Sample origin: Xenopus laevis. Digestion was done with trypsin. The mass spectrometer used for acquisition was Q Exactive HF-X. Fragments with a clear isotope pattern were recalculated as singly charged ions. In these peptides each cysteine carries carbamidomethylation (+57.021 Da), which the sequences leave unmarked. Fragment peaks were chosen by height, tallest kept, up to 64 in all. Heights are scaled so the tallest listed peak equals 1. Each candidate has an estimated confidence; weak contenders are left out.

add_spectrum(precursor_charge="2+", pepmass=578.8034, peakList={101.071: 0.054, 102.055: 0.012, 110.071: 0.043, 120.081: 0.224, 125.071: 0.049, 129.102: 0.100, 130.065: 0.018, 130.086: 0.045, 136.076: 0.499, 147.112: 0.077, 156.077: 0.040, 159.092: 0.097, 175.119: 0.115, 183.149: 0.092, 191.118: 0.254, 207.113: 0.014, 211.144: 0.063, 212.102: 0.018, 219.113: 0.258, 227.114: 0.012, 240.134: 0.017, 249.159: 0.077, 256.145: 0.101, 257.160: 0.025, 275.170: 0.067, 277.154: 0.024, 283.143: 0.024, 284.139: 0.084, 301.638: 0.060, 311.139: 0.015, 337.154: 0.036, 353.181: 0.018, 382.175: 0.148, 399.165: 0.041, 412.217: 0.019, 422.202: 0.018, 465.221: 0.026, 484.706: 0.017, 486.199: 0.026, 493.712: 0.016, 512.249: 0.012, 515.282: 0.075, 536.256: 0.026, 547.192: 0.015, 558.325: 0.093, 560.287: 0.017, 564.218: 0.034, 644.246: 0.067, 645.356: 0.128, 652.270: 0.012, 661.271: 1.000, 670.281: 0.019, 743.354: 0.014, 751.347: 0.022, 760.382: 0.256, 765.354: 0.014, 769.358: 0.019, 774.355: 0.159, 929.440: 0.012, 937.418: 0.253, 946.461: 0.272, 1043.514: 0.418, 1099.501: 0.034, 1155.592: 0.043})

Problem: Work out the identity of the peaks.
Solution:
101.071 imm Q
129.102 y1-H2O
130.086 y1-NH3
147.112 y1
159.092 imm W
183.149 a2
211.144 b2
257.160 y2-H2O
275.170 y2
399.165 internal-PWD
412.217 internal-PSVQ
465.221 y8-NH3++
486.199 internal-PWDS
512.249 b4
558.325 y5
645.356 y6
670.281 internal-PWDSPS
743.354 y7-NH3
760.382 y7
765.354 b7-H2O
929.440 y8-NH3
946.461 y8
1043.514 y9

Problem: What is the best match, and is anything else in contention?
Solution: LPWDSPSVQK (prob. 99%)

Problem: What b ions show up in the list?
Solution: b2 and b4.

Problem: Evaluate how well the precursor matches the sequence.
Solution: The calculated m/z equals 578.8035; accordingly, the error equals -0.2 ppm.